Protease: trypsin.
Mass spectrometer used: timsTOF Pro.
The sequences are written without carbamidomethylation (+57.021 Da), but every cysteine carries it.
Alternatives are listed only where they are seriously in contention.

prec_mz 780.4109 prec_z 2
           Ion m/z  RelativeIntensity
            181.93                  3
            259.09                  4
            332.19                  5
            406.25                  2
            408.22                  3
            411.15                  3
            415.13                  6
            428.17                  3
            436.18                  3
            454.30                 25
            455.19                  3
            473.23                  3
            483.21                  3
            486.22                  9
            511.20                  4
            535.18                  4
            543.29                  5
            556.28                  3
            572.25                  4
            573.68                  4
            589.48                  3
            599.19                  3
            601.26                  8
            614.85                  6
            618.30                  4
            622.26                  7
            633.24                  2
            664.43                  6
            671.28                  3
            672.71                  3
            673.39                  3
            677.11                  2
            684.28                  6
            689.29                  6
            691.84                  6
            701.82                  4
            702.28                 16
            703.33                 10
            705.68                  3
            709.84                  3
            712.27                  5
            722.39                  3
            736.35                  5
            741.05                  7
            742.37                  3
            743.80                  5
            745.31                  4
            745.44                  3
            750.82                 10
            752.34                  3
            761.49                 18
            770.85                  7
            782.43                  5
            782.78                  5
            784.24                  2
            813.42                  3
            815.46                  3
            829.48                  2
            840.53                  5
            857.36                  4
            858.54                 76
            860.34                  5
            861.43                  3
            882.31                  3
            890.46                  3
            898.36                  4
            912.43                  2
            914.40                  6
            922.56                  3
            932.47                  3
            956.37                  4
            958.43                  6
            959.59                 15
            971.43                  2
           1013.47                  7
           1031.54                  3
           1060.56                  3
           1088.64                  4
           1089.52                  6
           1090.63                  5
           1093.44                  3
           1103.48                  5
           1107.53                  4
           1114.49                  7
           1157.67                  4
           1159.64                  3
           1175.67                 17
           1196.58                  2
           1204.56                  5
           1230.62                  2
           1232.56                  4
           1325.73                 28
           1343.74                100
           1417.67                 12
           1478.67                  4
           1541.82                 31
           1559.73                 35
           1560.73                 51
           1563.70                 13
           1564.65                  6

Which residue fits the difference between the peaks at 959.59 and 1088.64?
With a residue mass of 129.04, glutamate (E) matches the gap of 129.05.

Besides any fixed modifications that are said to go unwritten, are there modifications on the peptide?
The answer is no.

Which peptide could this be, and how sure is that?
DTPASETPPPLPPLK [confident, 99%]

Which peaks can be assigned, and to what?
y4	454.30
y6	664.43
y7	761.49
y8	858.54
y9	959.59
y10	1088.64
y11	1175.67
y13	1343.74
b7	702.28
y11-18	1157.67
y12-18^2	614.85
y13-18	1325.73
b7-18	684.28
int. PASET	486.22

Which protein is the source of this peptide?
Uncharacterized protein (PDIGIT_LOCUS8735, A0A9W4UGP6), residues 736 to 750.